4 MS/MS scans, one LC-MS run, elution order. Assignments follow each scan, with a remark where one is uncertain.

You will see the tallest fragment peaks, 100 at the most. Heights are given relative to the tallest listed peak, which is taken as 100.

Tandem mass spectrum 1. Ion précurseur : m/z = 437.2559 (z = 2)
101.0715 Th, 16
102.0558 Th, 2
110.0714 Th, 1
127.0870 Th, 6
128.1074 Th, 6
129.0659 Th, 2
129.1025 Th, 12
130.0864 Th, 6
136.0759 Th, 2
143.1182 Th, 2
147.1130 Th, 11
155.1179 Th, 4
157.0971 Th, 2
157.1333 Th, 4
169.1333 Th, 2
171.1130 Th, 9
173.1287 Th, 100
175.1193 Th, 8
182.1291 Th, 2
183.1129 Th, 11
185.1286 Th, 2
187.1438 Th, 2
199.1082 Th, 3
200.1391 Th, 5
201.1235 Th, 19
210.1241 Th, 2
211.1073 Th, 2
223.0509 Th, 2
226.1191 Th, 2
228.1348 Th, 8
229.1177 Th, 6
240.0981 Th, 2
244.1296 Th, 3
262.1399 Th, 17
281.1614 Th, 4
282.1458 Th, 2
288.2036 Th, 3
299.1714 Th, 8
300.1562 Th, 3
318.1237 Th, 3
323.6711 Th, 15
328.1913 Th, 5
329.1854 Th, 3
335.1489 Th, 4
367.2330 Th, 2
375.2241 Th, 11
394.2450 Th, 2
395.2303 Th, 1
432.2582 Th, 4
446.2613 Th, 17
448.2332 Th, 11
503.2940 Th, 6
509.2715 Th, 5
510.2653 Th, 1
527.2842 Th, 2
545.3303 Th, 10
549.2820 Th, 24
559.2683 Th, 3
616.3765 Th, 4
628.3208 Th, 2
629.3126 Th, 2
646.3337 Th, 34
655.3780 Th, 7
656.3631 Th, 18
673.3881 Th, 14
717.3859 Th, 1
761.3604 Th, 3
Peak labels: a2 = 173.1287 | b2 = 201.1235 | y6-NH3 = 656.3631 | y4 = 446.2613 | y2 = 262.1399 | immonium Q = 101.0715 | y6 = 673.3881 | y1-H2O = 129.1025 | y1 = 147.1130 | b2-H2O = 183.1129 | y3 = 375.2241 | y5 = 545.3303 | int(VA) = 171.1130 | int(VQ) = 228.1348 | int(QVA) = 299.1714 | y6-H2O = 655.3780 | int(LD) = 229.1177 | y1-NH3 = 130.0864 | y6-H2O++ = 328.1913 | int(VQ-CO) = 200.1391 | int(AL-CO) = 157.1333 | b3 = 329.1854 | y2-H2O = 244.1296 | int(ALD) = 300.1562 | int(VA-CO) = 143.1182 | int(AL) = 185.1286
Suggested sequence: TVQVALDK (almost certain, 99%)

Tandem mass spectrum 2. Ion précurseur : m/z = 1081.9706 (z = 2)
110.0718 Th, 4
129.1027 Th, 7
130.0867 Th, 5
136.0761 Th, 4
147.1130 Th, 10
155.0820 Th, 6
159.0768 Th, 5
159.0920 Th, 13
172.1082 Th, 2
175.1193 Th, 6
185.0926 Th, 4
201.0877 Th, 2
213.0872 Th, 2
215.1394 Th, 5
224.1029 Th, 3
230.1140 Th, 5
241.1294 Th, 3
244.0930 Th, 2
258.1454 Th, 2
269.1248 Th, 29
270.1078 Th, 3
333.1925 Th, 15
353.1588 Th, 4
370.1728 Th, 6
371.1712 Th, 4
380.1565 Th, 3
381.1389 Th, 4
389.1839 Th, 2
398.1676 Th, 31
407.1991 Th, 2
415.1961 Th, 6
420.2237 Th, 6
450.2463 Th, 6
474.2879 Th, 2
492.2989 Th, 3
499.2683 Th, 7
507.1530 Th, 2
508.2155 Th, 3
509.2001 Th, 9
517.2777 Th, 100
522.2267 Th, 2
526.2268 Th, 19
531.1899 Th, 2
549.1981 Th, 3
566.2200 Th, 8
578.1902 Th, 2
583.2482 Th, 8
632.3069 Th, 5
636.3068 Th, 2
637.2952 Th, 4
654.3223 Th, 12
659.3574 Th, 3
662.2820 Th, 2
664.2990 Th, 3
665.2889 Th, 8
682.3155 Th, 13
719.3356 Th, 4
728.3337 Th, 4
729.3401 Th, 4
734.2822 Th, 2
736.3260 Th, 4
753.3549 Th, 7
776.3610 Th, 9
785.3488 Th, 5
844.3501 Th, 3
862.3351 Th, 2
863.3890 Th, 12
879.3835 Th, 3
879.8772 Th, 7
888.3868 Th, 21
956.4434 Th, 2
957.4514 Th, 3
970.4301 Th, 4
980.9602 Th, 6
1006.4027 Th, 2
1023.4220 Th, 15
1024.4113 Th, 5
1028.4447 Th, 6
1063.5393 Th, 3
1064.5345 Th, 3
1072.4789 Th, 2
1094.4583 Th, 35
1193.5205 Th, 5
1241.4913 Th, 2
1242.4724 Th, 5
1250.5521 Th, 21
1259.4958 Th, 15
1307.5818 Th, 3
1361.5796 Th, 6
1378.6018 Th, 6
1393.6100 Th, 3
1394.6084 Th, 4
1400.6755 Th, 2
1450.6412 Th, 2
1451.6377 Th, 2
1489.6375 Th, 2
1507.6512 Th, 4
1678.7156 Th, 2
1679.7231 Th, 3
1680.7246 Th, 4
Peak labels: y4 = 517.2777 | y10 = 1094.4583 | int(PGNE) = 398.1676 | int(PGN) = 269.1248 | y17++ = 888.3868 | y12 = 1250.5521 | int(PGNEQ) = 526.2268 | y2 = 333.1925 | y9 = 1023.4220 | immonium W = 159.0920 | y8 = 863.3890 | y1 = 147.1130 | y7 = 776.3610 | int(PGNEQG) = 583.2482 | y17-NH3++ = 879.8772 | y1-H2O = 129.1027 | y4-H2O = 499.2683 | y13-NH3 = 1361.5796 | y3 = 420.2237 | int(PG) = 155.0820 | b3-H2O = 370.1728 | y13 = 1378.6018 | b7 = 785.3488 | y1-NH3 = 130.0867 | y5 = 632.3069 | y11 = 1193.5205 | y16 M+2 = 1680.7246 | b9 = 970.4301 | y14 = 1507.6512 | int(PSW) = 371.1712 | int(PSW-H2O) = 353.1588 | int(PS) = 185.0926 | y6 = 719.3356 | immonium Y = 136.0761 | y16 M+1 = 1679.7231 | y17-H2O++ = 879.3835 | int(NE) = 244.0930 | y14-H2O = 1489.6375 | y9-NH3 = 1006.4027 | int(DP) = 213.0872 | y16 = 1678.7156
Suggested sequence: (pyro)-QYLPGNEQGVAC(cam)SGSDPSWK (almost certain, 99%)

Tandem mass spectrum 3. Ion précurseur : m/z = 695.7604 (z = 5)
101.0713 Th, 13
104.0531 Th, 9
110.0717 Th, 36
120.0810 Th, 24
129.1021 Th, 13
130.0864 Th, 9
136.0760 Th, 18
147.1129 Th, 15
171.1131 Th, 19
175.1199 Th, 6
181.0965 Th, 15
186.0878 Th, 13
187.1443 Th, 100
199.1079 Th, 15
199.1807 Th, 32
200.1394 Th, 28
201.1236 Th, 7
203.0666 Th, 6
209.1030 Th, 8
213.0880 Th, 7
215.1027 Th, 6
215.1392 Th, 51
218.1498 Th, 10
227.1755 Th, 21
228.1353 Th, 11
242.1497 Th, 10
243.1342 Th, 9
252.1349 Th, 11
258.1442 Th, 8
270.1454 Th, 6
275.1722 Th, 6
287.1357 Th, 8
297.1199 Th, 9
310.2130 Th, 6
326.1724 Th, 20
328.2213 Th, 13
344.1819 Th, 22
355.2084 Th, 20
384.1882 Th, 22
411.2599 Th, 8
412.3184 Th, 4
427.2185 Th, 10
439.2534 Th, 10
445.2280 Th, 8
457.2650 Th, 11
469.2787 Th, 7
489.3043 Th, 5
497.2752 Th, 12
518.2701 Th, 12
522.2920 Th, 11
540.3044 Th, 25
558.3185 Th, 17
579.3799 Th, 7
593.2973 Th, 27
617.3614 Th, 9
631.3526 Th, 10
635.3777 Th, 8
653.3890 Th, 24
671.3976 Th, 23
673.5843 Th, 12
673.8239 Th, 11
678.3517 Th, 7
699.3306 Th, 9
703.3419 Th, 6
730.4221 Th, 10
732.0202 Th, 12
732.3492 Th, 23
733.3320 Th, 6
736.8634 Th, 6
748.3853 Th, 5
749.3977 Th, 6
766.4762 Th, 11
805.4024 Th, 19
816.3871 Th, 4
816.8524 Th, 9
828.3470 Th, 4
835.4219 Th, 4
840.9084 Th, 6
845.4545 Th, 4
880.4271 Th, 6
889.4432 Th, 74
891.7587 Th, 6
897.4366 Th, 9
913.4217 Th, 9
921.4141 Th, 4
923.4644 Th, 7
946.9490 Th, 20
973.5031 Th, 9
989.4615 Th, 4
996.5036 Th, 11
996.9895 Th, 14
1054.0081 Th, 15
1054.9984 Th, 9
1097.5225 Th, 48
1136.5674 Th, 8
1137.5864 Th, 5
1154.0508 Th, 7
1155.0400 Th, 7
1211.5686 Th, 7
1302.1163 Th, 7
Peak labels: a2 = 187.1443 | y15++ = 889.4432 | b2 = 215.1392 | y19++ = 1097.5225 | immonium H = 110.0717 | int(LL-CO) = 199.1807 | y2-H2O = 200.1394 | y15+++ = 593.2973 | b5-H2O = 540.3044 | b6-H2O = 653.3890 | b6 = 671.3976 | y19+++ M+1 = 732.3492 | int(PTAN) = 384.1882 | b3 = 344.1819 | int(LL) = 227.1755 | y3 = 355.2084 | y16++ = 946.9490 | b3-H2O = 326.1724 | int(PT-CO) = 171.1131 | y13++ = 805.4024 | immonium Y = 136.0760 | b5 = 558.3185 | y18++ = 1054.0081 | int(PT-H2O) = 181.0965 | y1 = 147.1129 | int(PT) = 199.1079 | immonium Q = 101.0713 | y1-H2O = 129.1021 | int(TLL) = 328.2213 | int(AN) = 186.0878 | y19+++ = 732.0202 | y4 = 518.2701 | int(PTANI) = 497.2752 | y17++ = 996.5036 | int(NI) = 228.1353 | int(LETL) = 457.2650 | b7-H2O = 766.4762 | int(PTA-H2O) = 252.1349 | y6 = 730.4221 | b4-H2O = 427.2185 | y2 = 218.1498 | y5 = 631.3526 | y1-NH3 = 130.0864 | y24+++ = 897.4366 | int(LE) = 243.1342 | y8 = 973.5031 | int(TAN) = 287.1357 | int(AH) = 209.1030 | b4 = 445.2280 | y9 = 1136.5674 | int(DP) = 213.0880 | y20++ = 1154.0508 | y2-NH3 = 201.1236 | y14++ = 840.9084 | y12++ = 736.8634 | int(TLL-H2O) = 310.2130 | int(SD) = 203.0666 | int(PTA) = 270.1454 | y15-H2O++ = 880.4271 | int(DV) = 215.1027 | y7 = 845.4545
Suggested sequence: TLETLLLPTANISDVDPAHAQHYQDVLYHAK isolated at M+1 (more likely than not, 80%) / TLETLLLPTAN(deam)ISDVDPAHAQHYQDVLYHAK (less likely, 10%)
The extra dalton could be deamidation or an isotope peak.

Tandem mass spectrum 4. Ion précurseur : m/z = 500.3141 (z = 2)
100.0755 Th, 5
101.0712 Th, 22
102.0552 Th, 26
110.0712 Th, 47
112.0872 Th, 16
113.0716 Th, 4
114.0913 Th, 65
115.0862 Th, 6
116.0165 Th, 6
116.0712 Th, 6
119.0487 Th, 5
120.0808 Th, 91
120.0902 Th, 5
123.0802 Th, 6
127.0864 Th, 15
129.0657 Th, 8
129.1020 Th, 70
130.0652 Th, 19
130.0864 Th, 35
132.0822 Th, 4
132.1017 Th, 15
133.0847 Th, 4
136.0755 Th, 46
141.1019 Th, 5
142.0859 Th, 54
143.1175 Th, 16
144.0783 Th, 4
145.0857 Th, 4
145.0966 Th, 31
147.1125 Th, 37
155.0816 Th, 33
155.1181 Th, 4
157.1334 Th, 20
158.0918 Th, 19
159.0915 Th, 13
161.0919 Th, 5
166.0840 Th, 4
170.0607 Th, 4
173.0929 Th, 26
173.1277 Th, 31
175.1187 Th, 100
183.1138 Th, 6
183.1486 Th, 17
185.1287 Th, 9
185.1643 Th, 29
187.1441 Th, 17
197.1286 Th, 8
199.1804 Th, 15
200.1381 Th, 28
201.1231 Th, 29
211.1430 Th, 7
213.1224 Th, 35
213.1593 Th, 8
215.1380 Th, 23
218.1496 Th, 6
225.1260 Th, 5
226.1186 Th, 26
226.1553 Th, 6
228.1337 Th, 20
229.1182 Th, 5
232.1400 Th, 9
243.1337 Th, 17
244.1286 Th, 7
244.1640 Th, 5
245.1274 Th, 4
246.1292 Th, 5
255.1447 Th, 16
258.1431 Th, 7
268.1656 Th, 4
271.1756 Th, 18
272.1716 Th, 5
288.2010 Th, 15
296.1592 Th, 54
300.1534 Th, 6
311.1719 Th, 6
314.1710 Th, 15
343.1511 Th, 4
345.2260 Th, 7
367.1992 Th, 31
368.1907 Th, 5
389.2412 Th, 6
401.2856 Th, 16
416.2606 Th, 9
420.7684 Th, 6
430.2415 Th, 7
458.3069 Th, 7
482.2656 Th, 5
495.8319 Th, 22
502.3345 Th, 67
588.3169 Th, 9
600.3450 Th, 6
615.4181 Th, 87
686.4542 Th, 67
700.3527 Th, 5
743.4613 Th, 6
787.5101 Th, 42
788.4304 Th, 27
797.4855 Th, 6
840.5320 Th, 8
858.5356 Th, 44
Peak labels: y1 = 175.1187 | y5 = 615.4181 | y6 = 686.4542 | y4 = 502.3345 | a1 = 114.0913 | b1 = 142.0859 | b3-H2O = 296.1592 | y8 = 858.5356 | y7 = 787.5101 | b2 = 213.1224 | b4-H2O = 367.1992 | int(ATA-H2O) = 226.1186 | y1-NH3 = 158.0918 | y2-NH3 = 271.1756 | y3 = 401.2856 | immonium R-NH3 = 112.0872 | b3 = 314.1710 | y2 = 288.2010 | a2 = 185.1287 | y8-H2O = 840.5320 | int(ATA) = 244.1286 | y8-H2O++ = 420.7684
Suggested sequence: (ac)-VATALTLLR (almost certain, 99%)

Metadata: Material from Homo sapiens was analysed. Protein digestion was performed with trypsin. Fragmentation used: HCD.